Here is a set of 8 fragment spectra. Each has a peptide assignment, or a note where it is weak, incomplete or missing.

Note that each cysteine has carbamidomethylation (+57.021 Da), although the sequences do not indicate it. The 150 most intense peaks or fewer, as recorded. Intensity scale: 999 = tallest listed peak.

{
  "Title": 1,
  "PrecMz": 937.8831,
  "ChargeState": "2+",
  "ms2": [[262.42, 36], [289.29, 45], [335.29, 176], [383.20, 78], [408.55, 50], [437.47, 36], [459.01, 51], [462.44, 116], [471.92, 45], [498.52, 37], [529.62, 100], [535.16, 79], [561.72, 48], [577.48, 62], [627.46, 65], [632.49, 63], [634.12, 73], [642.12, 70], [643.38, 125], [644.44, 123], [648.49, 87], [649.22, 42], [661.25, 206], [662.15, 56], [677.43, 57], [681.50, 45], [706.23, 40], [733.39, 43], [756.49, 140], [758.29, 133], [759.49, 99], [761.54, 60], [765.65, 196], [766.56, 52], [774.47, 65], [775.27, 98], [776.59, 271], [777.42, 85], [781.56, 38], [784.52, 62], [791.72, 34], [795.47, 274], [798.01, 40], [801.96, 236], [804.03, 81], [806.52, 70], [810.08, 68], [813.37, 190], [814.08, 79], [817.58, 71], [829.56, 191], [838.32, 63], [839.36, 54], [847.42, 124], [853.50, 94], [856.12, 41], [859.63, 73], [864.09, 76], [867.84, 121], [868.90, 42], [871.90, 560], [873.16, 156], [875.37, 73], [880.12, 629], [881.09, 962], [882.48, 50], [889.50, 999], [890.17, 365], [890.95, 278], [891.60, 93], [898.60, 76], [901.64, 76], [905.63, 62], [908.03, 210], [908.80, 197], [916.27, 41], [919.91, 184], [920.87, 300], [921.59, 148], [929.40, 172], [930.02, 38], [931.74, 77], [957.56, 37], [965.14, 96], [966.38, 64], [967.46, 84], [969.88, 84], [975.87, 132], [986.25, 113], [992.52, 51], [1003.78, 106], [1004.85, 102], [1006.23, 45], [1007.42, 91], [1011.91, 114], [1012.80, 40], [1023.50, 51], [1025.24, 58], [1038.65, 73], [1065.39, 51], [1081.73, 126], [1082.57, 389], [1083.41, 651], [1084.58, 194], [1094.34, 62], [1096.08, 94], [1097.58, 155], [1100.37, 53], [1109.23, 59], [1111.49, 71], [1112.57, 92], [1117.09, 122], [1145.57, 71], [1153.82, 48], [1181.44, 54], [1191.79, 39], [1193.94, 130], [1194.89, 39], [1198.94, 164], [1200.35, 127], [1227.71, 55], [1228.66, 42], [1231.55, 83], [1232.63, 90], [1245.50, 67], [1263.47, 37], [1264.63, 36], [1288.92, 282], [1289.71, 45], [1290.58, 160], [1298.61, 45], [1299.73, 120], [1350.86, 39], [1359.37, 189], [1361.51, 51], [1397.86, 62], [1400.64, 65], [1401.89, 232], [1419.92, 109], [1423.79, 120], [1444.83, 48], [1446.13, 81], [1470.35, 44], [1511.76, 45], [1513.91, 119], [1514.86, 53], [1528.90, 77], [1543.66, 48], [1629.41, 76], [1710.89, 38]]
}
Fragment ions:
y4 462.44
y5 577.48
y6 648.49
y7 776.59
y8 889.50
y9 1003.78
y11 1231.55
b7 758.29
b9 986.25
b12 1298.61
b8-H3PO4 774.47
y7 M+1 777.42
Proposed peptides:
  CSTS[+79.9663]AGNNNIQADDVTK [0.45]
  CS[+79.9663]TSAGNNNIQADDVTK [0.40]
  CST[+79.9663]SAGNNNIQADDVTK [0.10]
Observed mass: 1873.752 Da

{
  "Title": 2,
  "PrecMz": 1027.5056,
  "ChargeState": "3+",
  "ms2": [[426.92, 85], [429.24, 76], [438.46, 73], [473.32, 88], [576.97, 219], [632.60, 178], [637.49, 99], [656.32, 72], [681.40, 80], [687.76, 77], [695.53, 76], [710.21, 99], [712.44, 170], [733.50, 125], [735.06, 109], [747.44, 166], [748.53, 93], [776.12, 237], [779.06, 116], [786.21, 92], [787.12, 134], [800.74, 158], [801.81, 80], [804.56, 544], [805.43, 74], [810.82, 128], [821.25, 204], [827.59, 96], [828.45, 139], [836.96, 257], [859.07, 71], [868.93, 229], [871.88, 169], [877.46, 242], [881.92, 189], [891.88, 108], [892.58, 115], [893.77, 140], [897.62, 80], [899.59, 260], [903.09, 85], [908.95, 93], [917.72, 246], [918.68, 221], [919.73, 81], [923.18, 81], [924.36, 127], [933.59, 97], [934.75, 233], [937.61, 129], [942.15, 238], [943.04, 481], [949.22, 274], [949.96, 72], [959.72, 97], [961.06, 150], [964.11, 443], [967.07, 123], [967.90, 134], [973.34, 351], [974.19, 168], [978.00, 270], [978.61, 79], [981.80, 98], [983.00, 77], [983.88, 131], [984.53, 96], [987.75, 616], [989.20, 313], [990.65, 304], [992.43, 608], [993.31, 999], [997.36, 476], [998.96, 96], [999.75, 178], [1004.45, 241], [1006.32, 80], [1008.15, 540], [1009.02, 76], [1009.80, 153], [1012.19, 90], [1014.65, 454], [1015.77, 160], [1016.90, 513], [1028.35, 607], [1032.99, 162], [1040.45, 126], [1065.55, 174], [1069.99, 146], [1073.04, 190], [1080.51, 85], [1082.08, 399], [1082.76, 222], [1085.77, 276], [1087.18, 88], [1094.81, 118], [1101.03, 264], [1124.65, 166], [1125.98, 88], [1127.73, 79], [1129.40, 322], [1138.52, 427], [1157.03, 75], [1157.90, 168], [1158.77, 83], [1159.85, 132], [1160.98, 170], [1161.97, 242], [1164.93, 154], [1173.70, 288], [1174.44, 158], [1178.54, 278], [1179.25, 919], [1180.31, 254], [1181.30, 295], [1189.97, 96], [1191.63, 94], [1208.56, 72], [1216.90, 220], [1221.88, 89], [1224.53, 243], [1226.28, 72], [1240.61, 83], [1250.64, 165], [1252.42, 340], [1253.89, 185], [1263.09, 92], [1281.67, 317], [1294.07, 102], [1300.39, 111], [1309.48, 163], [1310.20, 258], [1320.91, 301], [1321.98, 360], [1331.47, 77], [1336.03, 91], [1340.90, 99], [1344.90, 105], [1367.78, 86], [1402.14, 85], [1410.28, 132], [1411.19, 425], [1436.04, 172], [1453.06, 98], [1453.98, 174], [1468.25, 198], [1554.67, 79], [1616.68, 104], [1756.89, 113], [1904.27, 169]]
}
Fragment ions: no assignments
Proposed peptides: no peptide assigned
Observed mass: 3079.495 Da

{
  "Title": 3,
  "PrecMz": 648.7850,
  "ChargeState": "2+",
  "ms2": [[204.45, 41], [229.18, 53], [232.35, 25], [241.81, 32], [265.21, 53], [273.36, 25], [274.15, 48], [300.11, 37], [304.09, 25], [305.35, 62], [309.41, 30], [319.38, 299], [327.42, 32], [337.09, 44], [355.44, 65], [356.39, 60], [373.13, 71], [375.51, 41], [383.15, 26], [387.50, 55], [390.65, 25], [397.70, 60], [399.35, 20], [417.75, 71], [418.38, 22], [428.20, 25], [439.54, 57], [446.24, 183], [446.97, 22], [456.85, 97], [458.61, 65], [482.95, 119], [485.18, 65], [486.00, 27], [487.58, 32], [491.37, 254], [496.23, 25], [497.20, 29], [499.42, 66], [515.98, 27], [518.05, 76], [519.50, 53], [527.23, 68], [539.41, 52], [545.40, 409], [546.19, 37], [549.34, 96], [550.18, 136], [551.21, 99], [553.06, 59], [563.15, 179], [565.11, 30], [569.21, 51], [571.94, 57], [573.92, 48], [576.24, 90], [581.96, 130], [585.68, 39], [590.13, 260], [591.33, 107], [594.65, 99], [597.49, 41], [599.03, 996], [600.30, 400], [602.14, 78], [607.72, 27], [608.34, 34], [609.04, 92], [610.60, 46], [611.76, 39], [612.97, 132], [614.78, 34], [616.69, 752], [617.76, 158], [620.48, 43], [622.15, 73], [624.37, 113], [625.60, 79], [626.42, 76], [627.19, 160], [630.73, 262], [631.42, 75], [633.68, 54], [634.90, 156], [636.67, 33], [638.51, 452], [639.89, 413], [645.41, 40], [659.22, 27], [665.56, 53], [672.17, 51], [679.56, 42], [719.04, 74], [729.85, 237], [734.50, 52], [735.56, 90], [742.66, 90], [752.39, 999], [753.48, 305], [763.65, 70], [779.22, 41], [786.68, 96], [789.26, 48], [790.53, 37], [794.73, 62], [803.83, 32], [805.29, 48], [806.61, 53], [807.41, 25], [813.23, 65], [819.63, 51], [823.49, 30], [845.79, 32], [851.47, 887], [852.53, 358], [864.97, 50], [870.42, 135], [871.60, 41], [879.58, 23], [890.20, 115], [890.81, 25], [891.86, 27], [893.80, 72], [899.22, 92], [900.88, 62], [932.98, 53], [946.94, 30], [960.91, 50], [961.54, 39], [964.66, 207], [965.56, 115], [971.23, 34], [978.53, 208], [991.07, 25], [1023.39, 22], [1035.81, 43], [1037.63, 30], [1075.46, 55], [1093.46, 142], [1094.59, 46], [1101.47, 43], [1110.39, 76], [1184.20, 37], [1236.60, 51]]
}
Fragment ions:
y3 319.38
y5 491.37
y6 638.51
y7 752.39
y8 851.47
y9 964.66
y9^2 482.95
y10^2 563.15
b4 446.24
b5 545.40
b9 978.53
b10 1093.46
b4-H2O 428.20
b9-NH3 961.54
p-H2O^2 639.89
y7 M+1 753.48
y8 M+1 852.53
y9 M+1 965.56
b10 M+1 1094.59
Proposed peptides:
  N[+0.9840]GCIVNM[+15.9949]TADGK [0.99]
Mods: deamidation on N1 and oxidation on M7
Precursor error: +5.3 ppm
Backbone bonds with an ion: 8 of 11
Observed mass: 1295.555 Da

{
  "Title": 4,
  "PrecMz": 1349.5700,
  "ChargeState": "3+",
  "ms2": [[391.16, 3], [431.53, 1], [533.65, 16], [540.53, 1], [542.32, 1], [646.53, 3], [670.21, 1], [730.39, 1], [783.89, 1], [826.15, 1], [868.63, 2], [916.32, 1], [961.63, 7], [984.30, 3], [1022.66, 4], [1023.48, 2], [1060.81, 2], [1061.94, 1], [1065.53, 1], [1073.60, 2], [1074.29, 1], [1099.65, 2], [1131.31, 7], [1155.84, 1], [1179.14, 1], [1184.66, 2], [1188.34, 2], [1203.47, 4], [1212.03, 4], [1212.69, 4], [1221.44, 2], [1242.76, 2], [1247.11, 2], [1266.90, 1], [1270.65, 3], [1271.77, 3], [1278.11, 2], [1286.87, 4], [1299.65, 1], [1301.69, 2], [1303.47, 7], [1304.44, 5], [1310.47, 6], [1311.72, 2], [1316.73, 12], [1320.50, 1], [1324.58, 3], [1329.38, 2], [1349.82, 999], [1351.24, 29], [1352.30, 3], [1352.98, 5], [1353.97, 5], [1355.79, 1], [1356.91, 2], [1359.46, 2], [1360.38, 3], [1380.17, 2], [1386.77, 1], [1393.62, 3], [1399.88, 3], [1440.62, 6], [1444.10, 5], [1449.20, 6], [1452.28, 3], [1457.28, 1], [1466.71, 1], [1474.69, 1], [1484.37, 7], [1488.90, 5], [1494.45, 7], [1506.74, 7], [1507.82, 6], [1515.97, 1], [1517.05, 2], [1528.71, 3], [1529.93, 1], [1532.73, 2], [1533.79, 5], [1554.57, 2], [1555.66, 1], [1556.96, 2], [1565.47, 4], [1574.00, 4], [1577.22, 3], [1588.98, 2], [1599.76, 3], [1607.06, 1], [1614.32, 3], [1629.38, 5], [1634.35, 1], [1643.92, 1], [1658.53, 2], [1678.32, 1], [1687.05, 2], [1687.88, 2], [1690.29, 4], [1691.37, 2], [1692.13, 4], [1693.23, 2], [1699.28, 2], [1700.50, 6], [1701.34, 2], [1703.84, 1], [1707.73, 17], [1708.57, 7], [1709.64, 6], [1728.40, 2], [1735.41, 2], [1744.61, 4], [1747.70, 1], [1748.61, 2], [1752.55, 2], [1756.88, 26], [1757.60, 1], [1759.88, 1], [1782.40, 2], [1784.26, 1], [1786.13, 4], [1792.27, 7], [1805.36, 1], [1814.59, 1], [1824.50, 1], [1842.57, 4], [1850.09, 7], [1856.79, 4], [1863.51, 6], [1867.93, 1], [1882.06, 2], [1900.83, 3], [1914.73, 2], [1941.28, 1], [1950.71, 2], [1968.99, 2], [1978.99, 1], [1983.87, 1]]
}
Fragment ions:
y5 533.65
y6 646.53
y9 961.63
y10 1060.81
y13 1393.62
y14 1506.74
y17 1850.09
y19^2 1022.66
y22^2 1188.34
y24^2 1303.47
y28^2 1565.47
b8 916.32
b10 1212.69
b12 1440.62
b29^2 1643.92
b30^2 1700.50
b31^2 1756.88
b32^2 1805.36
y14-H2O 1488.90
y15-NH3 1588.98
y29-H3PO4^2 1574.00
b5-NH3 542.32
b11-NH3 1310.47
b26-H3PO4^2 1444.10
b27-H2O^2 1533.79
b28-H2O^2 1577.22
b31-H3PO4^2 1707.73
p-H3PO4^3 1316.73
y10 M+1 1061.94
y14 M+1 1507.82
Proposed peptides:
  AACQQLEDES[+79.9663]DIDDDDTGHDEVLM[+15.9949]DAVSDLLPAFAK isolated at M+2 [0.95]
Mods: phosphorylation on S10 and oxidation on M24
Backbone bonds with an ion: 14 of 35
Observed mass: 4045.688 Da (M+2 peak)

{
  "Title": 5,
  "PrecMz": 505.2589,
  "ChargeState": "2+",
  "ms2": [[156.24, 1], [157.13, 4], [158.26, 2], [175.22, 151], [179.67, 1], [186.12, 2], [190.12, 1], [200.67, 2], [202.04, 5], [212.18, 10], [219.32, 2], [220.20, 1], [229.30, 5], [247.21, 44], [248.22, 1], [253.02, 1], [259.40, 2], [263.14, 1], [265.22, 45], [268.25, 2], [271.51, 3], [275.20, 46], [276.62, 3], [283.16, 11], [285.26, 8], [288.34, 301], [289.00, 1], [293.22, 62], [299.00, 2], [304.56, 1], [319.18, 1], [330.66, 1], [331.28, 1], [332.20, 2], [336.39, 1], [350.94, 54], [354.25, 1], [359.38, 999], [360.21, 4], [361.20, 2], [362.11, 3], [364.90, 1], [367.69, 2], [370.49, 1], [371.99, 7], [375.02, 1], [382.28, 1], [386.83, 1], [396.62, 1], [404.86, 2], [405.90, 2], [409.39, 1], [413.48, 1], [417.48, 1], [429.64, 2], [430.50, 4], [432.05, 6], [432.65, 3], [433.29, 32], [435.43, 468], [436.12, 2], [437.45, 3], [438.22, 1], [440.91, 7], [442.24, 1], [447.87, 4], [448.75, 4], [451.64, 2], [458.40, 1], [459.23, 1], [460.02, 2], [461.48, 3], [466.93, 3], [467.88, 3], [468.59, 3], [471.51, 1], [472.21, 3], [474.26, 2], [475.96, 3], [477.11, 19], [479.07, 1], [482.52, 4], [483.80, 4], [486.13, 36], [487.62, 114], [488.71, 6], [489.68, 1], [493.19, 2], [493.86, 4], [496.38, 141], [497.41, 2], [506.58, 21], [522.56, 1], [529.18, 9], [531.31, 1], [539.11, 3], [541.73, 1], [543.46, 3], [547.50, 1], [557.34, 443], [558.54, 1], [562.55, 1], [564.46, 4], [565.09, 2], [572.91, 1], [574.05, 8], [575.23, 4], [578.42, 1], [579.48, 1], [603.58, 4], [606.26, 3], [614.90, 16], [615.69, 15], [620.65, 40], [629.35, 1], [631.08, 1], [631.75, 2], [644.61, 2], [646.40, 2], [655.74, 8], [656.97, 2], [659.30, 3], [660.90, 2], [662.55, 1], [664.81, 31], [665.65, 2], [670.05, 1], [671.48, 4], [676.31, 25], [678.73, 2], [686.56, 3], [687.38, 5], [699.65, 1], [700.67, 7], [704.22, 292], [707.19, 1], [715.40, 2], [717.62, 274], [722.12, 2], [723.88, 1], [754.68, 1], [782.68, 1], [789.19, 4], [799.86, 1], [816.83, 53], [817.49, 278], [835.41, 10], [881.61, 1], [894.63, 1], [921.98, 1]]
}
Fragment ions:
y1 175.22
y2 288.34
y3 435.43
y5 620.65
y6 717.62
y6^2 359.38
b2 293.22
b2-H2O 275.20
b5-H2O 557.34
b7-H2O 817.49
a2 265.22
p-H2O^2 496.38
b5-H2O M+1 558.54
Proposed peptides:
  EYPNAFIR [0.85]
Mods: none
Precursor error: +0.4 ppm
Backbone bonds with an ion: 5 of 7
Observed mass: 1008.503 Da

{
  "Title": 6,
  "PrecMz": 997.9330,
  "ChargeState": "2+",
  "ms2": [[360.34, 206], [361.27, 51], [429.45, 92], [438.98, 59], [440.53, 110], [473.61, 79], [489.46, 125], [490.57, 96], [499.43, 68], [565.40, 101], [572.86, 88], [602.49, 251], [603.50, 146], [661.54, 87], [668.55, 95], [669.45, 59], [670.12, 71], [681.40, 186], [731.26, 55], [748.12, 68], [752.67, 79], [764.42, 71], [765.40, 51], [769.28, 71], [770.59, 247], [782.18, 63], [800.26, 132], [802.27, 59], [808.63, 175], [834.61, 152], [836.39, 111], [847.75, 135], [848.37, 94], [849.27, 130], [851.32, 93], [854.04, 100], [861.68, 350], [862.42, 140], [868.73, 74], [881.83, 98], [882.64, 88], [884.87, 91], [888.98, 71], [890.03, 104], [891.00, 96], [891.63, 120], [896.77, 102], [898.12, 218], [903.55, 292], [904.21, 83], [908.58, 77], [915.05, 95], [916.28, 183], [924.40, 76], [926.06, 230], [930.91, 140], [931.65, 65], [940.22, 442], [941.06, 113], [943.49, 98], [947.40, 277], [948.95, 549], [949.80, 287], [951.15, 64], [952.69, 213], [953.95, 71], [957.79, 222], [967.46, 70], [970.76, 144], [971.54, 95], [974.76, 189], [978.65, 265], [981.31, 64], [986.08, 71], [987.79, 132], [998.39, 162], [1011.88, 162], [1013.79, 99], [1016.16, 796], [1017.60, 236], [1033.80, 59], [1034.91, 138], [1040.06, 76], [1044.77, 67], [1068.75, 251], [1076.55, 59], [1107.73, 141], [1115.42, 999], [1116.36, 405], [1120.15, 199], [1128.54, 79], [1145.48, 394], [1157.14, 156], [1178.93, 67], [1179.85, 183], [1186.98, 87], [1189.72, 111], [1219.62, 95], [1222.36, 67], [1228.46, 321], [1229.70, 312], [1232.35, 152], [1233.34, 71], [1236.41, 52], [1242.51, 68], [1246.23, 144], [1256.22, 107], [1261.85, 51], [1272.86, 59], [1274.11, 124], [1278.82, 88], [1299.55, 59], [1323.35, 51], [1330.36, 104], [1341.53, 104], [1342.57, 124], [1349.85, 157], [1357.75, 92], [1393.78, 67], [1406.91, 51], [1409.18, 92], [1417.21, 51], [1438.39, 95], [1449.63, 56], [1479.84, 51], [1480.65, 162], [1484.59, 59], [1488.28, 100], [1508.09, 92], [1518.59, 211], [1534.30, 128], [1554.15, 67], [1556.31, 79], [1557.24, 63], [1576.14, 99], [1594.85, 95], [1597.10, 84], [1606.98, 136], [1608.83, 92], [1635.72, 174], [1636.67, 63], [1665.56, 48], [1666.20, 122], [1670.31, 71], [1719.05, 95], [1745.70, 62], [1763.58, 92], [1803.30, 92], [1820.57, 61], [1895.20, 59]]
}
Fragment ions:
y4 360.34
y5 489.46
y6 602.49
y10 1115.42
y11 1228.46
y12 1341.53
b9 967.46
b12 1393.78
b14 1635.72
b16 1763.58
y8-H3PO4 770.59
y8-NH3 851.32
y10-H3PO4 1017.60
b8-H2O 862.42
b15-H3PO4 1594.85
b16-H2O 1745.70
p-H3PO4^2 948.95
y4 M+1 361.27
y10 M+1 1116.36
b14 M+1 1636.67
Proposed peptides:
  S[+79.9663]LAQSSLLSCS[+79.9663]VLEGAGR [0.45]
  SLAQSS[+79.9663]LLSCS[+79.9663]VLEGAGR [0.15]
  S[+79.9663]LAQSSLLS[+79.9663]CSVLEGAGR [0.10]
  SLAQS[+79.9663]SLLSCS[+79.9663]VLEGAGR [0.10]
Observed mass: 1993.851 Da

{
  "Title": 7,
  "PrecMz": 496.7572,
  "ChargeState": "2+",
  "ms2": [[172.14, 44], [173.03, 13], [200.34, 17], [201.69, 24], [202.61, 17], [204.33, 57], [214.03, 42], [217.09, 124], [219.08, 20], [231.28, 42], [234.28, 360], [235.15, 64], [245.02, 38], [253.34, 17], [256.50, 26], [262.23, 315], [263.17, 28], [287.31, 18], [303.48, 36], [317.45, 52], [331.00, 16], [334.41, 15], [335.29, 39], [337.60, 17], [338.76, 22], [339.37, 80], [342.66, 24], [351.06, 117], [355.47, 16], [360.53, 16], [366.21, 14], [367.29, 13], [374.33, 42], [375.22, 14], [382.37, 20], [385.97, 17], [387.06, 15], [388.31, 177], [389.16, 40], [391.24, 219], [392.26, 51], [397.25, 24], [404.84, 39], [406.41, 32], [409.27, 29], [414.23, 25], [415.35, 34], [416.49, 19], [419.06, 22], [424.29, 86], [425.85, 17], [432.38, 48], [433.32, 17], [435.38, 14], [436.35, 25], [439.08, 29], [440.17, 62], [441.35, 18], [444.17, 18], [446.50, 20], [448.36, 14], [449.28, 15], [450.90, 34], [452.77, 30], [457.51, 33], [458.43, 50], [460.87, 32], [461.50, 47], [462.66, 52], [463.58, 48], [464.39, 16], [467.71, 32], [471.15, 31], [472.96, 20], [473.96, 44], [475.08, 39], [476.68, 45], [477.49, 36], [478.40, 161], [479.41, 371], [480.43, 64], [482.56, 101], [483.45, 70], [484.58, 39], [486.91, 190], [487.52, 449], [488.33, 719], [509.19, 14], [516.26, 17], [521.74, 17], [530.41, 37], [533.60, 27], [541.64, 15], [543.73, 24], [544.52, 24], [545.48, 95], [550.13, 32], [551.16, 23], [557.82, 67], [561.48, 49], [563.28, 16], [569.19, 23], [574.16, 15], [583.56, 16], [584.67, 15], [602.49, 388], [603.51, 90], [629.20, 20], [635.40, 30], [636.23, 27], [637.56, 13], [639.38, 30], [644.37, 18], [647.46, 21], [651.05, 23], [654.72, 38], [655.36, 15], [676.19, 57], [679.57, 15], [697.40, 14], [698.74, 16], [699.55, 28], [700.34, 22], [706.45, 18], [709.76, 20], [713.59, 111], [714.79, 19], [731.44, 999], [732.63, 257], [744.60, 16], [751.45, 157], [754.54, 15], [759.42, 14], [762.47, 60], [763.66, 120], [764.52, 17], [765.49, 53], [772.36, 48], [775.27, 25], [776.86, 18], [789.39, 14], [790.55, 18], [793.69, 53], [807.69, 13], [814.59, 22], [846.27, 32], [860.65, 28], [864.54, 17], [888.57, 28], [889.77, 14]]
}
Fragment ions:
y4 432.38
y5 545.48
y6 602.49
y7 731.44
b2 262.23
b3 391.24
y4-NH3 415.35
a2 234.28
p-H2O^2 487.52
b3 M+1 392.26
y4 M+1 433.32
y6 M+1 603.51
y7 M+1 732.63
Proposed peptides:
  NFEGLDLGK [0.90]
Mods: none
Precursor error: +2.4 ppm
Backbone bonds with an ion: 4 of 8
Observed mass: 991.500 Da

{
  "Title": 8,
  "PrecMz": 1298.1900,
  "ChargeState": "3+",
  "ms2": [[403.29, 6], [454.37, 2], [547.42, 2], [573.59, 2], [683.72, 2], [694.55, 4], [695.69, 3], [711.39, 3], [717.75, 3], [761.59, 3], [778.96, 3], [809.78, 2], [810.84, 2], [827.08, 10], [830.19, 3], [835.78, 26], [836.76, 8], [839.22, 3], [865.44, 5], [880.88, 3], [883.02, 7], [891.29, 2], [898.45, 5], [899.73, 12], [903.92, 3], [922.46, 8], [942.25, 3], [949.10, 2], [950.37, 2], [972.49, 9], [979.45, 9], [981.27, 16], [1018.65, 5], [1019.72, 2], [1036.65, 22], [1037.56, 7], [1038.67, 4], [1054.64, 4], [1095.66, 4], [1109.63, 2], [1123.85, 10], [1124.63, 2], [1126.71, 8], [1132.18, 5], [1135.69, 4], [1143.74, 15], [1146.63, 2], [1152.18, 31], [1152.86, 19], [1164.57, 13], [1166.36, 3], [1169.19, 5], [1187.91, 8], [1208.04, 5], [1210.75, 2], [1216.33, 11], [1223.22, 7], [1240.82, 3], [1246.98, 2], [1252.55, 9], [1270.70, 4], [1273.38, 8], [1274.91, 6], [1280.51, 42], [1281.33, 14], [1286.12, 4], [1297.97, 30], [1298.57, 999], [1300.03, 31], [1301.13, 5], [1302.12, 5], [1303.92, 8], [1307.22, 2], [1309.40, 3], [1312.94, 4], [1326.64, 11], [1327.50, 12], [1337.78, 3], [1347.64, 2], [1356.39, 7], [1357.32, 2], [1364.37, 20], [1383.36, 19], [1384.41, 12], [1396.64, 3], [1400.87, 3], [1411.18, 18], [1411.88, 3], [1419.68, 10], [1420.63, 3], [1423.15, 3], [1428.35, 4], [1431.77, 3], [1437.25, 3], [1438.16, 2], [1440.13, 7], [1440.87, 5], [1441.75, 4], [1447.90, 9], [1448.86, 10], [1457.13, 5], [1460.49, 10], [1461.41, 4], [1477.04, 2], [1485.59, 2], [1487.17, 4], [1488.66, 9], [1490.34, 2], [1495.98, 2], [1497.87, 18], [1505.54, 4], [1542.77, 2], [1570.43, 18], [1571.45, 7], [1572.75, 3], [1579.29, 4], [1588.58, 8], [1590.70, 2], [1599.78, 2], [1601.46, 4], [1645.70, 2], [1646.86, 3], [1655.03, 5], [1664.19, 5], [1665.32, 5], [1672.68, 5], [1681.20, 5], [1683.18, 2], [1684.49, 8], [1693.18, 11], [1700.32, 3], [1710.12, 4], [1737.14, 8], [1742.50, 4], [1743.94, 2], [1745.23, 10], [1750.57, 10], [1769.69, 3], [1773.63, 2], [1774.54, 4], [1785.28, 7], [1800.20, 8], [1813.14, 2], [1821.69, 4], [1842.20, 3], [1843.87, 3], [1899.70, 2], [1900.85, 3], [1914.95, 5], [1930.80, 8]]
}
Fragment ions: no assignments
Proposed peptides: not identified
Observed mass: 3891.548 Da

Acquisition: Material from Arabidopsis thaliana was analysed. The study identifies Arabidopsis proteins whose phosphorylation changes quickly after hyperosmotic stress (5 min of 0.3 M mannitol). Discovery runs used reciprocal 15N metabolic labeling, each run mixing a treated and a control sample. SCX fractions of the soluble fraction were TiO2-enriched and analysed on an LTQ Orbitrap; targeted SRM validation was done separately. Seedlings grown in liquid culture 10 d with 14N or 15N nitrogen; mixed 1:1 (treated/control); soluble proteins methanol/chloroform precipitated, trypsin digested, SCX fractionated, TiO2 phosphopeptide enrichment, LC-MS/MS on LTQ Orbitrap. Spectrometer: LTQ Orbitrap. Fragments were measured at unit resolution, so match them within 0.5 m/z.